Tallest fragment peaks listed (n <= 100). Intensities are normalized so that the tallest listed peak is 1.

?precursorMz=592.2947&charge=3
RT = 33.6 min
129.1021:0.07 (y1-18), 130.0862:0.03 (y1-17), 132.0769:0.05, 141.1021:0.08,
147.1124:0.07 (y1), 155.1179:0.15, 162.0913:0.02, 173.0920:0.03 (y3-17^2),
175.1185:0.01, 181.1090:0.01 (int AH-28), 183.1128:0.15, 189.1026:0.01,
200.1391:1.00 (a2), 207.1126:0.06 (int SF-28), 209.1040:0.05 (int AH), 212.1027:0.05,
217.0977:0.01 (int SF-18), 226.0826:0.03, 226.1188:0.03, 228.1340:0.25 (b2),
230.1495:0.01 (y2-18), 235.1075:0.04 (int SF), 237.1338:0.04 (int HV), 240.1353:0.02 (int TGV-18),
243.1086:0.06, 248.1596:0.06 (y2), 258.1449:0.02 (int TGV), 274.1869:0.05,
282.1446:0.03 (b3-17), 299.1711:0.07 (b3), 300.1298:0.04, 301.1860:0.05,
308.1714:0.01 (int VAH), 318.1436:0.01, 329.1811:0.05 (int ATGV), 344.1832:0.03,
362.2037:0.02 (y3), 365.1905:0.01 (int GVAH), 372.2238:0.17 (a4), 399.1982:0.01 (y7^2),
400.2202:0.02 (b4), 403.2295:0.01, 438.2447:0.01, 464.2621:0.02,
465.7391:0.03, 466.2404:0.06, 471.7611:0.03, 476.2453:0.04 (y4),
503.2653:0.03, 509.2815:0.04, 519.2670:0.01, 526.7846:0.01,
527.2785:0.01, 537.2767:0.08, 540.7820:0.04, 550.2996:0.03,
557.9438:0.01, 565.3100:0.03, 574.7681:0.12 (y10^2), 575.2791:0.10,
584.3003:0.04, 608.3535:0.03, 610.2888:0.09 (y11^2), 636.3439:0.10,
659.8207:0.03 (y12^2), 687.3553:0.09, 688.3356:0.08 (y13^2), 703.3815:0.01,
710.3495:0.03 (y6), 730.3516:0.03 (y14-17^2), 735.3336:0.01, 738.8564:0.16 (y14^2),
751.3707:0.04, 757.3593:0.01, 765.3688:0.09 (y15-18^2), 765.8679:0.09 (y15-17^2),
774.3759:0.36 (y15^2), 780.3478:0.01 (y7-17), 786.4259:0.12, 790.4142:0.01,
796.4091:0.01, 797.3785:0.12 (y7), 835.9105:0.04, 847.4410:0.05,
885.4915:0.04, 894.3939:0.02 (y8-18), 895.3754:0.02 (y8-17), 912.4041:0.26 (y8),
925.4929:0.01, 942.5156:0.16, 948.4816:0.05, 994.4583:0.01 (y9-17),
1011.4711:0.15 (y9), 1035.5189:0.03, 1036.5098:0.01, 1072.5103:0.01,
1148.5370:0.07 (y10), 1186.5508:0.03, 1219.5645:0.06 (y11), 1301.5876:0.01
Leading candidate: NIATGVAHVN(deam)SSFNNTK [confident]
Modified residues: deamidation on N10 | Precursor error: -1.3 ppm | Backbone bonds with an ion: 14 of 16 | Protein's organism: Paracoccus denitrificans | Observed mass: 1773.862 Da | Order taken from the database: N1-I2, S12-F13

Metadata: The sample originates from Paracoccus denitrificans SD1. Cell pellets lysed in detergent with heat and sonication, reduced (TCEP), alkylated (iodoacetamide), SP3 cleanup and tryptic digest, C18 desalting; nanoLC C18 reversed-phase, Orbitrap, data-independent acquisition. Sample conditions: material: cells. Protease: trypsin. How were the spectra acquired? On Orbitrap Exploris 480, using HCD.